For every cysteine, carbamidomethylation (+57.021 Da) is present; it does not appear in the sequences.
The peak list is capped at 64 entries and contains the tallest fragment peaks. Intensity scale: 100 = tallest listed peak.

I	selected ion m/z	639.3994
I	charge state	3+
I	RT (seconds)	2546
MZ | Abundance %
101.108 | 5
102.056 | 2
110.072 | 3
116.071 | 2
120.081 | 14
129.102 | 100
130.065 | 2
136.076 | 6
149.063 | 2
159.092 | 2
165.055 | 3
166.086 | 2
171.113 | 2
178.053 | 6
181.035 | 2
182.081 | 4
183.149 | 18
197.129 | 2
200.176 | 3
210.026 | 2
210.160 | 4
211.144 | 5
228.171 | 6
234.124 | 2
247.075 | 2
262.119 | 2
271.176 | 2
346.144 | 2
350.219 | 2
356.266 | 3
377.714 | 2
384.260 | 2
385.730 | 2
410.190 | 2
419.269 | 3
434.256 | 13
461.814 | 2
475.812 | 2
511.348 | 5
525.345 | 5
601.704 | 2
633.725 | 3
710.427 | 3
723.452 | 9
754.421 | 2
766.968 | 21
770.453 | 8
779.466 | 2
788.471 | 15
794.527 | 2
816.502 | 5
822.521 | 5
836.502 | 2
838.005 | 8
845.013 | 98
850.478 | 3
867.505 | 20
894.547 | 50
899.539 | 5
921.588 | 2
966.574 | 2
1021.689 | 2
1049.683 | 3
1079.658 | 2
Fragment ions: 101.108 (a1); 197.129 (int(VP)); 200.176 (a2); 210.160 (b2-18); 211.144 (b2-17); 228.171 (b2); 271.176 (y2-17); 356.266 (a4); 384.260 (b4); 385.730 (y7^2+); 419.269 (b8^2+); 434.256 (y8^2+); 475.812 (b9^2+); 525.345 (b10^2+); 633.725 (p-17^3+); 723.452 (y13^2+); 766.968 (y14^2+); 770.453 (y7); 816.502 (y15^2+); 836.502 (y16-17^2+); 845.013 (y16^2+); 850.478 (y8-17); 867.505 (y8); 894.547 (y17^2+); 966.574 (y9); 1021.689 (a10); 1049.683 (b10); 1079.658 (y10)
Likeliest peptide: KVGVSPLRIVPPNSALRL
Confidence in the match: 0.99
PTMs: none | Formula: C87H154N26O22 | Calculated monoisotopic mass: 1915.1731 Da | Error: +1.7 ppm | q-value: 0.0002 | Order taken from the database: P6-R8, P12-L18

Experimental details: The sample under study is from Macrostomum lignano. Recorded for this sample: strain: DV1; material: tail tissue; extract: deglycosylated. Protein digestion was performed with Lys-N. MS/MS on Q Exactive, fragmentation by HCD.